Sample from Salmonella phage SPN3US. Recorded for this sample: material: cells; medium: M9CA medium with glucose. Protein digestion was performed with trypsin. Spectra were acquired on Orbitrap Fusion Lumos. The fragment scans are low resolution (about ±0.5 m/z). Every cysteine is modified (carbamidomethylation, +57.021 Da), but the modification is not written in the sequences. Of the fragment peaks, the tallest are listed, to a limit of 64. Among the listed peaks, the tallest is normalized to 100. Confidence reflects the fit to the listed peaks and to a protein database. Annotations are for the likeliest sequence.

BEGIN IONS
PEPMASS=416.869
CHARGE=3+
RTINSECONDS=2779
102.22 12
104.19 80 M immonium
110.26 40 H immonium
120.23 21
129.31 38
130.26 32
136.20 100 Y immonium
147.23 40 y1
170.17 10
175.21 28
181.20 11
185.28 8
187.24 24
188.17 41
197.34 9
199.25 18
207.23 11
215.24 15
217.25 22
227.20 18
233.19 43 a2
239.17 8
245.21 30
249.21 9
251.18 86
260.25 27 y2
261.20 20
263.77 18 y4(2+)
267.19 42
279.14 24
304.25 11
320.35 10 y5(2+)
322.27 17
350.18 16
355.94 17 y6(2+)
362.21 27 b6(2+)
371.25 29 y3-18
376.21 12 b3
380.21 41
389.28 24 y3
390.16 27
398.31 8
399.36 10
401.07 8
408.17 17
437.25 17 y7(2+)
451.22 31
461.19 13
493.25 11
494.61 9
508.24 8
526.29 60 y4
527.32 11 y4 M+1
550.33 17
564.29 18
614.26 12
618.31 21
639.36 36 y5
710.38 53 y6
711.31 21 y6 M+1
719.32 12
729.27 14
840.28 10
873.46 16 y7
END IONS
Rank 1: MEDYALHELK - 99%
Mods: none | Calculated monoisotopic mass: 1247.5856 Da | Matched intensity: 44% | Bonds covered: 7 of 9 | Specificity: one end was not made by the enzyme